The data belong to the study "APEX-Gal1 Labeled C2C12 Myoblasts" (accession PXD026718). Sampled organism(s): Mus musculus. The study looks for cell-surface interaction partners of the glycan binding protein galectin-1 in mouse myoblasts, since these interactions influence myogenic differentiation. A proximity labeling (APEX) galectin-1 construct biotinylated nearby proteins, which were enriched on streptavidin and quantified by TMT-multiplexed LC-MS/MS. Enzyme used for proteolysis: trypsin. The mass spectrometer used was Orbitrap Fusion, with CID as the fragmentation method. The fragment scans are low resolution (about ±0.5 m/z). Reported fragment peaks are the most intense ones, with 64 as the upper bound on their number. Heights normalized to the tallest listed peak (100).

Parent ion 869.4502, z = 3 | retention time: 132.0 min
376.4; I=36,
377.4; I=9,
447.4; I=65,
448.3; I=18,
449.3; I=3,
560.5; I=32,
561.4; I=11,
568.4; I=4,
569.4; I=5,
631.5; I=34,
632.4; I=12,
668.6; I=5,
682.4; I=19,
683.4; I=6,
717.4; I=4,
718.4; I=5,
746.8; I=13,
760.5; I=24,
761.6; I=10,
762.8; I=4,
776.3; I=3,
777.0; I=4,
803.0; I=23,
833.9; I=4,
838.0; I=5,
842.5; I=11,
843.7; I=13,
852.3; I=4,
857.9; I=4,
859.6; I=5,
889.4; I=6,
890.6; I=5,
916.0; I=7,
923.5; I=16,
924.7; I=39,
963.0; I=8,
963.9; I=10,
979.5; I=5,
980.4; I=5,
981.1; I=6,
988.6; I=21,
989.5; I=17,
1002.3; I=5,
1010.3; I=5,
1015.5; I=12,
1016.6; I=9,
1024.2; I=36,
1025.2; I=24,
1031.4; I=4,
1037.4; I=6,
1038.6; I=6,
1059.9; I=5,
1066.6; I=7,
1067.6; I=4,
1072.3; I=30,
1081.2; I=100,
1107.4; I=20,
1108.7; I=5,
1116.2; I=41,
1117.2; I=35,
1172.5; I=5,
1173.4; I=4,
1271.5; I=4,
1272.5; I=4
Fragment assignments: 376.4 y1+; 447.4 y2+; 560.5 y3+; 631.5 y4+; 760.5 y5+; 923.5 y6+; 963.0 y14++; 682.4 b6+; 1172.5 b10+; 668.6 b11++; 842.5 b14++; 988.6 b16++; 1024.2 b17++; 1116.2 b19++; 1107.4 b19-H2O++ or b19-NH3++; 377.4 y1+ isotope; 448.3 y2+ isotope; 561.4 y3+ isotope; 632.4 y4+ isotope; 683.4 b6+ isotope; 761.6 y5+ isotope; 1173.4 b10+ isotope
Proposed peptide: LRPTDVPETYYSFNYEALAK[TMT6plex] [secure, 99%]
Calculated mass: 2605.3267 Da
Mass error: +0.8 ppm
Share of listed intensity explained: 49%
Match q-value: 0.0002
Source protein: Ectonucleotide pyrophosphatase/phosphodiesterase family member 1 (Enpp1, P06802)
Residues: 439-458
Measured neutral mass: 2605.329 Da